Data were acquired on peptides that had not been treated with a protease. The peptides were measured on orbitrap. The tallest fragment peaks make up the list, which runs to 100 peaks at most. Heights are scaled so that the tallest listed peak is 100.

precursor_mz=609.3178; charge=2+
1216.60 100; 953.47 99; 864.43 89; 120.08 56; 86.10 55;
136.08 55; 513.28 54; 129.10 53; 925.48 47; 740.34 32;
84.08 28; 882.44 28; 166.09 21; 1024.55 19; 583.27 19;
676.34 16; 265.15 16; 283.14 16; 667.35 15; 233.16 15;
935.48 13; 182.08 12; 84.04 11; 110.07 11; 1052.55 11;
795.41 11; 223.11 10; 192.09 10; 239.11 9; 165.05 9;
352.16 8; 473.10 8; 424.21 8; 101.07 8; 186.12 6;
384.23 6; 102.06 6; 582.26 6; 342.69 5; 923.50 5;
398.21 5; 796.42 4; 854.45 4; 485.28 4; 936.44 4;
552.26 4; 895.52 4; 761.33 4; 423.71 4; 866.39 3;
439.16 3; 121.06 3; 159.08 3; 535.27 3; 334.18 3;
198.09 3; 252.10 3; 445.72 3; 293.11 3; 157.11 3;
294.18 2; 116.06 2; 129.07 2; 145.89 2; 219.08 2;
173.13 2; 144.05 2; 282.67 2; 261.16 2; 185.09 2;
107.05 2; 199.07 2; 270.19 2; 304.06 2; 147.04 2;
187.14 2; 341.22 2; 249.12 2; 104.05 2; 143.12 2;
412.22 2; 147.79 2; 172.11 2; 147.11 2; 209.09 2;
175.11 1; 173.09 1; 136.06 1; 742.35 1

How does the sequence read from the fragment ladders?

With m/z 609.3178 and charge 2+, the precursor has a neutral mass of 1216.621 Da.

Stepping through the b ions from the N-terminus, beginning from a proton (1.007):
b2 270.19: +269.18 = a gap that fits L/I + R (order open)
b3 384.23: +114.04 = N
b4 513.28: +129.05 = E
b6 667.35: +154.07 = a gap that fits G + P (order open)
b7 795.41: +128.06 = Q
b8 882.44: +87.03 = S
b9 953.47: +71.03 = A
b10 1052.55: +99.08 = V
From: last b ion; to: whole peptide (MH+ - H2O); difference: 147.07 = F

These singly charged ions give only part of the sequence: {269.18}NE{154.07}QSAVF.

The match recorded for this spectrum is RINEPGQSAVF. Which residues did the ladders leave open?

269.18: RI, 269.185 by calculation
154.07: PG, 154.074 by calculation
Total: 1216.620 Da calculated, 1216.621 Da from the precursor.

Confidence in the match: near certain, 99%
Explained peaks: immonium E-H2O = 84.04 | immonium L/I = 86.10 | immonium Q = 101.07 | immonium E = 102.06 | immonium F = 120.08 | internal-SA = 159.08 | y1 = 166.09 | y2 = 265.15 | b2 = 270.19 | internal-PGQ = 283.14 | b6(2+) = 334.18 | b3 = 384.23 | b7(2+) = 398.21 | a4 = 485.28 | b4 = 513.28 | b6 = 667.35 | b7 = 795.41 | a8 = 854.45 | b8-H2O = 864.43 | b8 = 882.44 | a9 = 925.48 | b9-H2O = 935.48 | b9-NH3 = 936.44 | b9 = 953.47 | a10 = 1024.55 | b10 = 1052.55